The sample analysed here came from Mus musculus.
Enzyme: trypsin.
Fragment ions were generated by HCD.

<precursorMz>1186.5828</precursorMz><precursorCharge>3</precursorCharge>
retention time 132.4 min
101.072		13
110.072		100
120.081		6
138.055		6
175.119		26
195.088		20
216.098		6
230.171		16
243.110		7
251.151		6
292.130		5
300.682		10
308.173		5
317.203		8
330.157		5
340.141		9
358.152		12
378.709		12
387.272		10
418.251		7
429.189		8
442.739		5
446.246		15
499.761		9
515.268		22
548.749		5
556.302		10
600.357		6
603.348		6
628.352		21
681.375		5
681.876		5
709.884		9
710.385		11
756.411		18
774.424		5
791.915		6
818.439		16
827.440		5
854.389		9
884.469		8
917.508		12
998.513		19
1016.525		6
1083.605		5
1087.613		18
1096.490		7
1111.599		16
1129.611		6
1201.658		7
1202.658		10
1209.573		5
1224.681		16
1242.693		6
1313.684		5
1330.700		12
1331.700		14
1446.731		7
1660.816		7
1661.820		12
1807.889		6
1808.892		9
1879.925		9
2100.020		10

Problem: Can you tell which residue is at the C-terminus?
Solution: Arginine, i.e. R.

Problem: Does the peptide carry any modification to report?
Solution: Yes, the peptide carries a TMT 6/10/11-plex tag on the N-terminus and phosphorylation on S3.

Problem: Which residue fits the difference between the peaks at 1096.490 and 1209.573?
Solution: Gap of 113.083 observed, consistent with residue mass 113.084 for leucine or isoleucine (L/I).

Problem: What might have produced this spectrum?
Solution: [TMT6plex]-SES[Phospho]LQQNLLHGYAFSQDENGIVSQSEVIR
Confidence: confident
Other possibilities: none

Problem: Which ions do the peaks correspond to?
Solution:
175.119 y1
387.272 y3
603.348 y5
818.439 y7
917.508 y8
1087.613 y10
1201.658 y11
1330.700 y12
1660.816 y15
1807.889 y16
317.203 b1
446.246 b2
854.389 b5
1096.490 b7
1209.573 b8
1313.684 y12-NH3
515.268 b3-H3PO4
628.352 b4-H3PO4
756.411 b5-H3PO4
884.469 b6-H3PO4
998.513 b7-H3PO4
1111.599 b8-H3PO4
1224.681 b9-H3PO4
681.375 b10-H3PO4++
709.884 b11-H3PO4++
418.251 a2
195.088 int. HG
216.098 int. SQ
243.110 int. QN
251.151 int. LH
292.130 int. GYA
308.173 int. LHG
358.152 int. HGY
429.189 int. HGYA
101.072 immonium Q
110.072 immonium H
120.081 immonium F
230.171 whole tag
681.876 b10-H3PO4++ isotope
710.385 b11-H3PO4++ isotope
1202.658 y11 isotope
1331.700 y12 isotope
1661.820 y15 isotope
1808.892 y16 isotope